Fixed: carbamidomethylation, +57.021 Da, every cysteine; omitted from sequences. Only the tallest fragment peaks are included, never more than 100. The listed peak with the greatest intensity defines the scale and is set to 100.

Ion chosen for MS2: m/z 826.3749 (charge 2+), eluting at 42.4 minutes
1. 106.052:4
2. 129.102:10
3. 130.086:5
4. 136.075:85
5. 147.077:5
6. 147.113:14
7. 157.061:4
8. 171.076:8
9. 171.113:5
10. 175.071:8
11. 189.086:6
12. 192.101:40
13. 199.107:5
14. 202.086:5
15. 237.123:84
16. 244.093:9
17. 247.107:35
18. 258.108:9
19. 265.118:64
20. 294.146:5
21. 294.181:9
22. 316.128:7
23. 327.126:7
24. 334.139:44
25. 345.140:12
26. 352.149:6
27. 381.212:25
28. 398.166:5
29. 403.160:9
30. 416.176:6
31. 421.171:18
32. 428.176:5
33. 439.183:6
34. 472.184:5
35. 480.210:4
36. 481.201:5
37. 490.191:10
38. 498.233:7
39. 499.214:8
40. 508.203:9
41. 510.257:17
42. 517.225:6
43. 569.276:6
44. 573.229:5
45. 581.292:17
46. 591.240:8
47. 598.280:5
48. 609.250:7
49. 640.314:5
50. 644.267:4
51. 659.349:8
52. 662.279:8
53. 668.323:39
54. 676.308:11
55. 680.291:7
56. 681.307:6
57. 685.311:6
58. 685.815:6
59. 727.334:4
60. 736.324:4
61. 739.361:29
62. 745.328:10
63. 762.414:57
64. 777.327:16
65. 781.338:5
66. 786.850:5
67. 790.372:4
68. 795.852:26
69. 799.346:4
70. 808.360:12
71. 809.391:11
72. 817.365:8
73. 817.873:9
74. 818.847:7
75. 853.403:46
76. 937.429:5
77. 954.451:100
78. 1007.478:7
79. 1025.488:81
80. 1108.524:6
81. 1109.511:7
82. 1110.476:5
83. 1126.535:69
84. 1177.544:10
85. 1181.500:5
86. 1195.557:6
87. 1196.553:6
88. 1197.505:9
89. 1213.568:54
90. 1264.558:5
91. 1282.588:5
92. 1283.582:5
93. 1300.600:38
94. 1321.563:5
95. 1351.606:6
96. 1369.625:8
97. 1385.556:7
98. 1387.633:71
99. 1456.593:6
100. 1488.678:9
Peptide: YTSSSTATNASAESFK - almost certain, 99%
Chemical formula: C69H106N18O29
Theoretical neutral mass: 1650.7373 Da
Error: -1.2 ppm
Share of listed intensity explained: 72%
Backbone bonds with an ion: 15 of 15
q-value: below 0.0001
Observed mass: 1650.735 Da
Order not shown by the fragments: none
Assigned peaks: y9 (954.45); Imm-Y (136.08); a2 (237.12); y10 (1025.49); y14 (1387.63); y11 (1126.54); b2 (265.12); y12 (1213.57); y8 (853.40); b3-H2O (334.14); y6 (668.32); y13 (1300.60); b2-H2O (247.11); y7 (739.36); y3 (381.21); b4-H2O (421.17); y5 (581.29); y4 (510.26); y1 (147.11); y1-H2O (129.10); y2 (294.18); y15 (1488.68); b5-H2O (508.20); prec-H2O^2+i (817.87); internal TS-H2O (171.08); y14-H2O (1369.63); prec-H2O^2 (817.37); internal SS (175.07); b7-H2O (680.29); y10-H2O (1007.48); b6-H2O (609.25); y11-NH3 (1109.51); y12-H2O+i (1196.55); y14-H2O^2+i (685.82); internal TS (189.09); y12-H2O (1195.56); y11-H2O (1108.52); b4 (439.18); y14-H2O^2 (685.31); b3 (352.15); y12-H2O^2 (598.28); y13-NH3 (1283.58); y13-H2O (1282.59); y9-NH3 (937.43); internal SS-CO (147.08); b8-H2O (781.34); y1-NH3 (130.09); b8 (799.35); internal SS-H2O (157.06); y15-NH3^2 (736.32)

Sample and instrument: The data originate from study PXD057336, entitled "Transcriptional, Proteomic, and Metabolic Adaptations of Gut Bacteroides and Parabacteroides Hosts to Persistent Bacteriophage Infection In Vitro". Protein digestion was performed with trypsin. How were the spectra acquired? On Orbitrap Exploris 480, using HCD.